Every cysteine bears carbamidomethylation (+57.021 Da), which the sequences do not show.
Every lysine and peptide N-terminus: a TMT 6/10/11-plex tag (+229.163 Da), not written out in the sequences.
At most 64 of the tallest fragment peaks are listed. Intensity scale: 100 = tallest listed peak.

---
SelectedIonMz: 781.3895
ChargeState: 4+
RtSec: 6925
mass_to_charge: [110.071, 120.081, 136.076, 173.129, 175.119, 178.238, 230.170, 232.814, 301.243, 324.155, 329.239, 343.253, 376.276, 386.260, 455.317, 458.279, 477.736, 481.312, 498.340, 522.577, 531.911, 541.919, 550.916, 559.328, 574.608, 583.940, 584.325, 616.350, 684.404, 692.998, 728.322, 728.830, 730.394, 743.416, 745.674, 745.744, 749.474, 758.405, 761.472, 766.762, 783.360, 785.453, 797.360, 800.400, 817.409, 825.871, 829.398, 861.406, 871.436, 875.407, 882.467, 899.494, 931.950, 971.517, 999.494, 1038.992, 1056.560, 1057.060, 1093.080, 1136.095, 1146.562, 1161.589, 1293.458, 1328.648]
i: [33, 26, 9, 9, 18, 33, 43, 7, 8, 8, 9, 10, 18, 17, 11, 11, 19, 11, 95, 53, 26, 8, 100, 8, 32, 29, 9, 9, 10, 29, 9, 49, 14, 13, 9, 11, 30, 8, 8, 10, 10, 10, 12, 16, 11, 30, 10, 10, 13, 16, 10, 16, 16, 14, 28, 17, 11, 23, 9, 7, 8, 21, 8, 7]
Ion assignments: 110.071 is imm. H; 120.081 is imm. F; 175.119 is y(1); 230.170 is intact tag; 343.253 is b(1); 477.736 is b(6)++; 481.312 is y(4)-NH3; 498.340 is y(4); 531.911 is b(11)+++; 550.916 is b(12)+++; 583.940 is b(13)+++; 684.404 is y(6); 692.998 is b(16)+++; 728.830 is b(10)++; 785.453 is y(7); 797.360 is b(11)++; 817.409 is b(5); 825.871 is b(12)++; 875.407 is b(13)++; 882.467 is y(8)-NH3; 899.494 is y(8); 931.950 is b(14)++; 1038.992 is b(16)++; 1161.589 is y(10)
First choice: IQGCEHLCNDHGVIVDFNTADPLIR, probability 0.99
Mods: only the fixed ones; Formula: C131[13C]4H213N38[15N]O42S2; Monoisotopic mass: 3121.5276 Da; Precursor mass error: +0.4 ppm; Share of listed intensity explained: 55%; Backbone bonds with an ion: 15 of 24; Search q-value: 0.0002; Protein: Tensin 3 (TNS3, A0ABI7X8N7); Location: 440-464; Taxon: Felis catus

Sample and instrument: Organism: Felis catus. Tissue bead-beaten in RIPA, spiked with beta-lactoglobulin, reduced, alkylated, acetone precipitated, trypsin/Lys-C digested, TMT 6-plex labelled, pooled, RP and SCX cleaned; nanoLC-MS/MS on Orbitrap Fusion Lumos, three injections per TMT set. Sample details: material: kidney medulla. Digestion was done with trypsin. These spectra were measured on Orbitrap Fusion Lumos.